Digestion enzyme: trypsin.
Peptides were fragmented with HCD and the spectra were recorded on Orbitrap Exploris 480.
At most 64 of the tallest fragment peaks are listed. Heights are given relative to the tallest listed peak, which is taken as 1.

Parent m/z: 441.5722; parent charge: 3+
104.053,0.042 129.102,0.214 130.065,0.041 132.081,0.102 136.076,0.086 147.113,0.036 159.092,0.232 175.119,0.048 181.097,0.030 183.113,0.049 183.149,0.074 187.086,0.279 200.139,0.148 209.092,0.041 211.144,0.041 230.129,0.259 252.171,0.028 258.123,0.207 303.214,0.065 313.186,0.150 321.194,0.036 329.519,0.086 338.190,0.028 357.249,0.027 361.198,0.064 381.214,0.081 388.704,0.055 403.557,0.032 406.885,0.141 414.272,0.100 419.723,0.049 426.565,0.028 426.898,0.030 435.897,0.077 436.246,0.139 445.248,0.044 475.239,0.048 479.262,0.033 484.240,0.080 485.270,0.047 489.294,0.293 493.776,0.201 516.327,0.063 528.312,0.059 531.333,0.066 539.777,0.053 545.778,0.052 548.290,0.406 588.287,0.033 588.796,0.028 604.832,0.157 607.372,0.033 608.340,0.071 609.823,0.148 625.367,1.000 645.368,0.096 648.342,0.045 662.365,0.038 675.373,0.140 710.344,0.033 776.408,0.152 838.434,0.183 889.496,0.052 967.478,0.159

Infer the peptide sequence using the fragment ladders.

The 3+ precursor at m/z 441.5722 corresponds to a neutral mass of 1321.695 Da.

Here is the y series, read from the C-terminus and starting from water plus a proton (19.018):
y1 147.113: +128.095 = K
y2 303.214: +156.101 = R
y3 489.294: +186.080 = W
y4 675.373: +186.079 = W
y5 838.434: +163.061 = Y
y6 967.478: +129.044 = E
Delta mass, final y ion to intact peptide (MH+): 355.22 = unidentified residues

b series, reading in from the N-terminus, initial value a proton (1.007):
b ion 485.270: +484.263 = unidentified residues
b ion 648.342: +163.072 = Y

Putting the steps together: (355.22 Da)EYWWRK. This is not a full sequence.

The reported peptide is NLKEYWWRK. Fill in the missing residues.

355.22 = NLK (calculated 355.222)
Total: 1321.693 Da calculated, 1321.695 Da from the precursor.

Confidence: almost certain, 99%
Fragment annotation: 548.290 is y7++ | 489.294 is y3 | 159.092 is immonium W | 129.102 is y1-H2O | 838.434 is y5 | 967.478 is y6 | 604.832 is y8++ | 200.139 is a2 | 675.373 is y4 | 136.076 is immonium Y | 484.240 is y6++ | 435.897 is prec-NH3+++ | 303.214 is y2 | 539.777 is y7-NH3++ | 419.723 is y5++ | 475.239 is y6-H2O++ | 485.270 is b4 | 648.342 is b5 | 147.113 is y1 | 403.557 is y8+++ | 588.796 is b8++ | 338.190 is y4++
Apparently also in the isolation window: QPIPLMENVKR, charge 3, m/z 442.25; its peaks: 175.119 is y1 | 516.327 is y4 | 645.368 is y5 | 776.408 is y6 | 889.496 is y7